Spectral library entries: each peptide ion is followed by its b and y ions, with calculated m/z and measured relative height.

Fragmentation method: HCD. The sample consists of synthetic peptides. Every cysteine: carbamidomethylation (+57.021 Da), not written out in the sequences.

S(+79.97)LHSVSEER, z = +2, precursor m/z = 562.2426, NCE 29
175.119:11 (y1)
253.094:1 (b4 2+)
304.162:29 (y2)
418.149:9 (b3)
422.201:60 (y7 2+)
433.204:2 (y3)
478.743:9 (y8 2+)
505.181:2 (b4)
520.236:19 (y4)
604.249:2 (b5)
619.305:18 (y5)
706.337:100 (y6)
820.324:3 (b7)
843.396:7 (y7)

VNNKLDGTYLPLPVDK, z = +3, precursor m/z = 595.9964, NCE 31
147.113:7 (y1)
214.119:4 (b2)
262.140:14 (y2)
328.162:2 (b3)
334.703:20 (y6 2+)
361.208:2 (y3)
371.198:1 (b7 2+)
391.245:3 (y7 2+)
421.722:2 (b8 2+)
456.257:3 (b4)
458.261:94 (y4)
503.254:2 (b9 2+)
523.300:3 (y9 2+)
569.341:2 (b5)
571.345:8 (y5)
668.398:100 (y6)
684.367:4 (b6)
741.389:3 (b7)
781.482:9 (y7)
842.437:16 (b8)
843.957:2 (y15 2+)
1005.500:19 (b9)
1118.584:2 (b10)

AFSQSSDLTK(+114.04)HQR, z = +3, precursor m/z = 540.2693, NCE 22
175.119:1 (y1)
219.113:13 (b2)
303.178:1 (y2)
306.145:2 (b3)
448.757:1 (y6 2+)
549.786:3 (y8 2+)
593.302:15 (y9 2+)
657.331:8 (y10 2+)
700.847:100 (y11 2+)
774.382:3 (y12 2+)

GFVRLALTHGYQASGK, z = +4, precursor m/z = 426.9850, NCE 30
147.113:14 (y1)
204.134:18 (y2)
205.097:11 (b2)
230.637:4 (b4 2+)
291.166:18 (y3)
362.203:15 (y4)
424.206:31 (y8 2+)
460.267:9 (b4)
467.925:12 (y13 3+)
472.258:1 (b13 3+)
474.730:8 (y9 2+)
490.262:6 (y5)
498.293:6 (b9 2+)
500.948:100 (y14 3+)
526.804:8 (b10 2+)
531.272:5 (y10 2+)
549.970:5 (y15 3+)
566.791:4 (y11 2+)
573.351:3 (b5)
608.335:4 (b11 2+)
623.333:5 (y12 2+)
653.325:8 (y6)
672.365:5 (b12 2+)
710.347:40 (y7)
847.406:7 (y8)

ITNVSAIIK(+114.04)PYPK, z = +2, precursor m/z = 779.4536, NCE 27
147.113:7 (y1)
215.139:8 (b2)
244.166:16 (y2)
329.182:24 (b3)
428.250:16 (b4)
504.282:38 (y4)
515.282:4 (b5)
565.832:3 (y9 2+)
586.320:10 (b6)
672.388:7 (y11 2+)
699.404:10 (b7)
722.912:8 (y12 2+)
746.420:27 (y5)
812.488:5 (b8)
859.504:35 (y6)
972.588:36 (y7)
1043.625:35 (y8)
1054.625:3 (b9)
1130.657:100 (y9)
1229.725:15 (y10)
1314.742:5 (b11)
1343.768:11 (y11)
1444.816:2 (y12)

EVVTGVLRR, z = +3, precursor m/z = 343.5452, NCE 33
175.119:35 (y1)
222.656:2 (y3 2+)
229.118:1 (b2)
272.190:2 (y4 2+)
300.701:26 (y5 2+)
331.220:2 (y2)
351.224:100 (y6 2+)
400.759:54 (y7 2+)
444.304:10 (y3)
450.293:3 (y8 2+)
543.373:2 (y4)
600.394:10 (y5)
701.442:7 (y6)

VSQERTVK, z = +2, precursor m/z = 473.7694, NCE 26
147.113:35 (y1)
187.108:18 (b2)
246.181:5 (y2)
347.229:2 (y3)
351.182:3 (b6 2+)
380.719:32 (y6 2+)
400.717:2 (b7 2+)
424.235:100 (y7 2+)
444.209:2 (b4)
503.330:15 (y4)
600.310:3 (b5)
632.373:22 (y5)
701.358:18 (b6)
760.431:40 (y6)
800.426:51 (b7)
847.463:55 (y7)

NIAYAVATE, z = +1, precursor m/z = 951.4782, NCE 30
228.134:73 (b2)
249.108:13 (y2)
299.171:100 (b3)
320.145:8 (y3)
462.235:43 (b4)
533.272:64 (b5)
632.340:24 (b6)

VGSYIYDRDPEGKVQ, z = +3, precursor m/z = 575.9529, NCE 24
147.076:14 (y1)
157.097:27 (b2)
216.134:1 (y4 2+)
244.129:17 (b3)
246.145:6 (y2)
329.182:11 (y6 2+)
407.193:7 (b4)
431.261:5 (y4)
464.746:5 (y8 2+)
520.277:6 (b5)
522.259:16 (y9 2+)
535.251:4 (b9 2+)
560.304:3 (y5)
603.791:100 (y10 2+)
657.357:16 (y6)
660.333:73 (y11 2+)
683.340:1 (b6)
740.857:11 (b13 2+)
741.865:32 (y12 2+)
772.384:1 (y7)
785.381:46 (y13 2+)
790.391:5 (b14 2+)
798.367:2 (b7)
813.892:86 (y14 2+)
928.485:1 (y8)
1069.495:3 (b9)

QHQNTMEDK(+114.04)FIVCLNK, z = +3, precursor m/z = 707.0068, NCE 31
147.113:25 (y1)
261.156:59 (y2)
266.125:14 (b2)
374.240:21 (y3)
534.270:75 (y4)
568.318:18 (y8 2+)
609.274:9 (b5)
633.339:100 (y5)
746.423:90 (y6)
793.375:10 (b12 2+)
869.357:15 (b7)
893.491:97 (y7)
984.384:28 (b8)
1250.656:11 (y9)

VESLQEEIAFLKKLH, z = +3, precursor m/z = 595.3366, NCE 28
156.077:25 (y1)
229.118:35 (b2)
269.161:4 (y2)
316.150:7 (b3)
397.256:4 (y3)
428.774:3 (y7 2+)
485.316:2 (y8 2+)
525.351:4 (y4)
549.837:6 (y9 2+)
614.358:10 (y10 2+)
638.435:4 (y5)
678.388:18 (y11 2+)
734.930:10 (y12 2+)
778.446:100 (y13 2+)
785.503:4 (y6)
842.967:30 (y14 2+)
856.540:5 (y7)
969.624:3 (y8)
1098.667:2 (y9)
1227.710:2 (y10)